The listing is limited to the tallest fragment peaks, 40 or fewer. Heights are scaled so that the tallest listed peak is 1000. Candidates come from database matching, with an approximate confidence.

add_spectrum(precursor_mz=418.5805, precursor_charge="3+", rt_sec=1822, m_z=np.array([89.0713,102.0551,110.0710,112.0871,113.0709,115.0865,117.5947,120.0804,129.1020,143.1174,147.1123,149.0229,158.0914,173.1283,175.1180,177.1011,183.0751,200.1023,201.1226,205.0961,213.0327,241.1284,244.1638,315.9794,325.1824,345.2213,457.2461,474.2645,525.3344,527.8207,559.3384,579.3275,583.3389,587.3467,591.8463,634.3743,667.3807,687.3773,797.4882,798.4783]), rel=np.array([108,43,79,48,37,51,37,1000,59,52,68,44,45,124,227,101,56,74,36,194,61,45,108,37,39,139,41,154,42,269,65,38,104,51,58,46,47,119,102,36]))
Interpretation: AQTRPLIEGIR
Match confidence: firm, 99%
Modified residues: none; Elemental formula: C54H96N18O16; Mass error: -4.4 ppm; Intensity explained: 36%; Bonds covered: 7 of 10; Organism: Nitrospira moscoviensis; Observed mass: 1252.720 Da
Annotation: 175.1180 (y1); 345.2213 (y3); 474.2645 (y4); 587.3467 (y5); 797.4882 (y7); 527.8207 (y9²⁺); 591.8463 (y10²⁺); 200.1023 (b2); 457.2461 (b4); 667.3807 (b6); 158.0914 (y1-NH3); 583.3389 (y10-NH3²⁺); 183.0751 (b2-NH3); 102.0551 (imm E); 112.0871 (imm R-NH3)

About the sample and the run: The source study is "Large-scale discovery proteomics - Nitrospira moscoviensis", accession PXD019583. The biological source of the sample is Nitrospira moscoviensis. The proteins were cleaved with trypsin. Acquired on Q Exactive.